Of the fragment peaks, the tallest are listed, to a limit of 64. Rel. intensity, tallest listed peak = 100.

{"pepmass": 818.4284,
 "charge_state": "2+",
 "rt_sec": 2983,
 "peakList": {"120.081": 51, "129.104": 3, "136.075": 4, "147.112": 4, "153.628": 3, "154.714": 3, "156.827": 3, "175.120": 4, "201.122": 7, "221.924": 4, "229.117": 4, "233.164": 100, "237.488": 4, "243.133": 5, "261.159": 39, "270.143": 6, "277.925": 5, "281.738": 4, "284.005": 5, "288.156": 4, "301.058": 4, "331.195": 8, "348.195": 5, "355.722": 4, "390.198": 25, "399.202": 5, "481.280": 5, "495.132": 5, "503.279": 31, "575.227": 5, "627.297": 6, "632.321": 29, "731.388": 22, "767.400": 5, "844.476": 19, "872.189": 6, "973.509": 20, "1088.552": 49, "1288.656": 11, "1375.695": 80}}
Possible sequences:
  FISSLDELVELNEK - 99%
Calculated monoisotopic mass: 1634.8403 Da | Mass error: +1.2 ppm | Intensity explained: 85% | Bond coverage: 10 of 13 | Source protein: Exosome complex component 10 (EXOSC10, Q01780) | Location: 290-303 | Species: Homo sapiens | Observed mass: 1634.842 Da | Residues whose order the peaks leave open: F1-I2, S4-L5, N12-E13
Assignments:
120.081: imm. F
129.104: y1-H2O
147.112: y1
201.122: int. IS
229.117: int. LD
233.164: a2
243.133: int. EL
261.159: b2
270.143: int. ISS-H2O
288.156: int. ISS
348.195: b3
390.198: y3
503.279: y4
632.321: y5
731.388: y6
844.476: y7
973.509: y8
1088.552: y9
1288.656: y11
1375.695: y12

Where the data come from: Taxon: Homo sapiens. Spectra were acquired by HCD fragmentation.